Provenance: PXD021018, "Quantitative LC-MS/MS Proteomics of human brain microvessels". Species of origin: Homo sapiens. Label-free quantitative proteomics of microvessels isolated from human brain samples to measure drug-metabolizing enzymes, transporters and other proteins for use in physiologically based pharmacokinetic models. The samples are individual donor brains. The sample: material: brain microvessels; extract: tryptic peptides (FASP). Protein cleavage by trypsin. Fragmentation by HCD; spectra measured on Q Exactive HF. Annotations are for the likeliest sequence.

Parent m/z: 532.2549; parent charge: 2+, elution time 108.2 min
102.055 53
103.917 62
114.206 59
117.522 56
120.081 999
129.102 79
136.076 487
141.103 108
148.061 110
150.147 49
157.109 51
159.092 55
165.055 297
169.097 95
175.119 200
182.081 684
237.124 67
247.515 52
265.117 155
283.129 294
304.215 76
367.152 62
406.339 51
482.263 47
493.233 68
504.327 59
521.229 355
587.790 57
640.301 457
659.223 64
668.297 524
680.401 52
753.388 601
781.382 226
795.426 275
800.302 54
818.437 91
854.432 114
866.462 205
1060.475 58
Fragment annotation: immonium F 120.081; immonium Y 136.076; y1+ 182.081; y2-H2O+ 265.117; y2+ 283.129; a4+ 493.233; b4+ 521.229; a5+ 640.301; b5+ 668.297; a6+ 753.388; b6+ 781.382
Assignment: RGFC[+57.0215]FITY
Estimated probability: 98%
Formula: C50H70N12O12S
Bond coverage: 4 of 7
Protein's organism: Homo sapiens
Measured neutral mass: 1062.495 Da
Termini: one end was not made by the enzyme